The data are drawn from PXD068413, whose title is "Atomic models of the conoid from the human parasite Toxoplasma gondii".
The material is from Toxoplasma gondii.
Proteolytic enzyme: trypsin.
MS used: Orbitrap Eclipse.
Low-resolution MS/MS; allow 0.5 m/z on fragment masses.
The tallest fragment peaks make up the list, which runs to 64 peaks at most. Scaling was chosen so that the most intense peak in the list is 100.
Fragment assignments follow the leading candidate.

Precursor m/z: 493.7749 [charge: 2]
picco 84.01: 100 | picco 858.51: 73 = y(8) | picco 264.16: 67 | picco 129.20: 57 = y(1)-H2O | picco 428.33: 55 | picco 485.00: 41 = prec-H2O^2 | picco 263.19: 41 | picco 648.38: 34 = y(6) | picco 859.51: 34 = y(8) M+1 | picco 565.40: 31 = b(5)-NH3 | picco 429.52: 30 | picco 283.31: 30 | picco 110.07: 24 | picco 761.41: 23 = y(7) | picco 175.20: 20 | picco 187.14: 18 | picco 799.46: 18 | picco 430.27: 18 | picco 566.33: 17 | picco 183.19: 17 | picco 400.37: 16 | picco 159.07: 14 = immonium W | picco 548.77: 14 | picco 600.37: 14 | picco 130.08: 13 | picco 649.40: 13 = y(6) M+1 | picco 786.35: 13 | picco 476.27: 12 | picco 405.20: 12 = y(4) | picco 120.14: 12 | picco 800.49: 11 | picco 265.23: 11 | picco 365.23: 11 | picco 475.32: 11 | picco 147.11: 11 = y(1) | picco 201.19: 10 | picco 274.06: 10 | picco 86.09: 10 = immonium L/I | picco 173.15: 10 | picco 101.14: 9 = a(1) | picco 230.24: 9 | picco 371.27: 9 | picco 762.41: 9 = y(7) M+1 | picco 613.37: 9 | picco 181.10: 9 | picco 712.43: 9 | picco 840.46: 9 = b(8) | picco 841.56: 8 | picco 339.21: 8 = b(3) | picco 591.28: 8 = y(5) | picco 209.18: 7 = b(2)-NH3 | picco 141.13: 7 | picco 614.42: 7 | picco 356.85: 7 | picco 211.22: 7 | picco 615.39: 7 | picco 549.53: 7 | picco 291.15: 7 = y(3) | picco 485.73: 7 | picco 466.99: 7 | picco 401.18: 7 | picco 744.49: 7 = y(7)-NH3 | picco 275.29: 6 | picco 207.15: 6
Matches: {"KPLGWNGSK": "confident"}
Modified residues: none
Elemental formula: C45H71N13O12
Calculated mass: 985.5345 Da
Organism: Toxoplasma gondii